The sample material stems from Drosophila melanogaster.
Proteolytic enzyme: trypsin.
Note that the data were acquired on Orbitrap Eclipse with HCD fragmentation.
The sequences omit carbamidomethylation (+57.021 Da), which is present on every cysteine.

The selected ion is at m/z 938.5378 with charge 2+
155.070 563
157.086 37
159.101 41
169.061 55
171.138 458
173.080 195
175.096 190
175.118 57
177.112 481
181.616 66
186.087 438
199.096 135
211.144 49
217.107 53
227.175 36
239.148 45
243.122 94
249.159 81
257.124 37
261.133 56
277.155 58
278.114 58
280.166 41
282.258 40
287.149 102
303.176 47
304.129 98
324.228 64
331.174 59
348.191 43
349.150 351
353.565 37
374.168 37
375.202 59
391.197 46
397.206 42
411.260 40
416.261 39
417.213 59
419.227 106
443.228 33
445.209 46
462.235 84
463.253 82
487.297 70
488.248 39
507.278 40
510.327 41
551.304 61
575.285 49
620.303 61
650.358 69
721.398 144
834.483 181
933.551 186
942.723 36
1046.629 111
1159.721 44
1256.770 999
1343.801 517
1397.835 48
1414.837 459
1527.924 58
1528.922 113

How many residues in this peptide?
Residues: 18.

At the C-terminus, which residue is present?
The residue is arginine (R).

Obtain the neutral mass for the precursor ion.
1875.061 Da [(m/z − 1.00728) × 2].

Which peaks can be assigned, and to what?
m/z 175.118: y1 +R
m/z 303.176: y3 +AG
m/z 416.261: y4 +I
m/z 487.297: y5 +A
m/z 650.358: y6 +Y
m/z 721.398: y7 +A
m/z 834.483: y8 +I
m/z 933.551: y9 +V
m/z 1046.629: y10 +L
m/z 1159.721: y11 +L
m/z 1256.770: y12 +P
m/z 1343.801: y13 +S
m/z 1414.837: y14 +A
m/z 1527.924: y15 +L
m/z 186.087: b2 +AN
m/z 349.150: b3 +Y
m/z 462.235: b4 +L
m/z 620.303: b6 +AS
m/z 169.061: b2-NH3
m/z 445.209: b4-NH3
m/z 211.144: internal-PL
m/z 227.175: internal-LL
m/z 249.159: internal-YL-CO
m/z 277.155: internal-YL
m/z 278.114: internal-NY
m/z 324.228: internal-PLL
m/z 348.191: internal-YLA
m/z 391.197: internal-NYL
m/z 411.260: internal-SPLL
m/z 419.227: internal-IAYA

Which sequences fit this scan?
#1 ANYLASPLLVIAYAIAGR [almost certain, 99%]